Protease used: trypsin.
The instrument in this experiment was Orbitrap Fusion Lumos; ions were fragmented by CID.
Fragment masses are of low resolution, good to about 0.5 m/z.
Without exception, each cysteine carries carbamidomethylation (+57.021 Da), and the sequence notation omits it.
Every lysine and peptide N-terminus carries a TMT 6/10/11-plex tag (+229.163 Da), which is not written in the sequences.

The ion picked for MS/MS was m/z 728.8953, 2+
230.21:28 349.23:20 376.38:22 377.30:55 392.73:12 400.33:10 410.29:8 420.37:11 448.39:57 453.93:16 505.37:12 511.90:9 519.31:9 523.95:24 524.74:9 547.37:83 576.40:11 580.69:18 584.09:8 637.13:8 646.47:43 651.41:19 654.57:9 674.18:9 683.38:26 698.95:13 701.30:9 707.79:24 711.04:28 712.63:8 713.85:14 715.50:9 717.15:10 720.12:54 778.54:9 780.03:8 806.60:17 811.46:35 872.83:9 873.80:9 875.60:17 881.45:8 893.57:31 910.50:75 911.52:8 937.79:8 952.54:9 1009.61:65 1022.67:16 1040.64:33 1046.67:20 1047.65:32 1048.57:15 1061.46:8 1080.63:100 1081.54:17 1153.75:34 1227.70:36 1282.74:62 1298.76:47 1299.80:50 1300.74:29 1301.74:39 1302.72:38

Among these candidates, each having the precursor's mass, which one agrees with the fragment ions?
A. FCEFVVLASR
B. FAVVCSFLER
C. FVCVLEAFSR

Chosen: B (FAVVCSFLER). The b and y ions that match come to 3 for A, 15 for B and 4 for C.

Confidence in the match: 99%
Fragment annotation: [(349.23, "a1"), (377.30, "b1"), (400.33, "y3-NH3"), (420.37, "a2"), (448.39, "b2"), (505.37, "y8++"), (519.31, "a3"), (547.37, "b3"), (646.47, "b4"), (651.41, "y5"), (720.12, "prec-H2O++"), (778.54, "a5"), (806.60, "b5"), (811.46, "y6"), (875.60, "b6-H2O"), (893.57, "b6"), (910.50, "y7"), (911.52, "y7 13C"), (1009.61, "y8"), (1022.67, "b7-H2O"), (1040.64, "b7"), (1080.63, "y9"), (1081.54, "y9 13C"), (1153.75, "b8"), (1282.74, "b9")]